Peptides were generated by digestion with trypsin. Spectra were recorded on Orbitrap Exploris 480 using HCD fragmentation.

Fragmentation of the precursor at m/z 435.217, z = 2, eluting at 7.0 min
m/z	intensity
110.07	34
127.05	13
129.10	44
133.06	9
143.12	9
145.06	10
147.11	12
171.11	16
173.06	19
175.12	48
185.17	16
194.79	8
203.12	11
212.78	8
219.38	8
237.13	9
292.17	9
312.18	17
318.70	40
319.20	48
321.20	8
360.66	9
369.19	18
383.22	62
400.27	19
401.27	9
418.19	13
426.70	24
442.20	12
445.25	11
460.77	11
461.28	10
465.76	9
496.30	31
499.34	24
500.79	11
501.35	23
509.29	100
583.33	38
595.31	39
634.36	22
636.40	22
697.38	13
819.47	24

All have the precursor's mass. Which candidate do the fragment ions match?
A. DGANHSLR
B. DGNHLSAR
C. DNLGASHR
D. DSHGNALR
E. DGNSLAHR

Choose E, DGNSLAHR.

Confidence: 99%
Peaks accounted for: 383.22 is y3 | 175.12 is y1 | 583.33 is y5 | 110.07 is imm H | 496.30 is y4 | 426.70 is prec-17^2 | 173.06 is b2 | 369.19 is y7-17^2 | 312.18 is y2 | 697.38 is y6 | 145.06 is a2 | 292.17 is y5^2